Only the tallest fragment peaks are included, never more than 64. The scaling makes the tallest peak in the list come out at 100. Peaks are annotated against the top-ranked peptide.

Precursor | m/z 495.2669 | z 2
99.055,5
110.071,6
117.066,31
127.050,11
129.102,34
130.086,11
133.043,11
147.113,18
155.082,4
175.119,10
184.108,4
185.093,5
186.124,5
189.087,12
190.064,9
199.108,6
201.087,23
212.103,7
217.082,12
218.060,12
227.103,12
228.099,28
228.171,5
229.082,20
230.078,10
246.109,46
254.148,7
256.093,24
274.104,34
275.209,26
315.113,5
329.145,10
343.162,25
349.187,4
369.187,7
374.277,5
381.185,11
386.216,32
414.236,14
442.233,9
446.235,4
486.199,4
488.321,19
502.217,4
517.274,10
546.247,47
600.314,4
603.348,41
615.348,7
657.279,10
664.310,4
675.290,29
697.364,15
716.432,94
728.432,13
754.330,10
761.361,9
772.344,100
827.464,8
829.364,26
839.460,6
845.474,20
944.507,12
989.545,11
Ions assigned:
147.113	y1 +K
275.209	y2 +K
374.277	y3 +V
488.321	y4 +N
603.348	y5 +D
716.432	y6 +I
845.474	y7 +E
274.104	b2 +(+57.02)-SE
502.217	b4 +ID
129.102	y1-H2O
130.086	y1-NH3
827.464	y7-H2O
414.236	y7-H2O^2
256.093	b2-H2O
117.066	a1
246.109	a2
329.145	internal-DNV
343.162	internal-IDN
442.233	internal-IDNV
Best candidate: (+57.02)-SEIDNVKK
ID confidence: good
Mods: carbamidomethylation on the N-terminus
Calculated mass: 988.5189 Da
Mass error: +0.3 ppm
Explained intensity: 44%
Cleavages seen: 7 of 7

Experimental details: The sample analysed here came from Mus musculus. Mouse spermatogonial stem cells were differentiated in vitro for 48 h by co-culture with testicular somatic cells, and lysates were used for pull-down with biotinylated histone H3 peptides. Unmodified H3, H3K9me2 and H3S10ph peptide baits (three replicates each) were compared to identify modification-specific binding proteins. Conditions of this sample: strain: EGFP-SSC cell line; material: spermatogonial stem cell lysate; treatment: H3K9me2 peptide bait; time: 48 h differentiation co-culture; extract: biotin-streptavidin peptide pull-down, on-bead digest. Peptides were produced with trypsin as the protease. The spectra were recorded on Orbitrap Fusion Lumos. Fragment m/z values are singly charged equivalents where a charge could be assigned, and as recorded otherwise.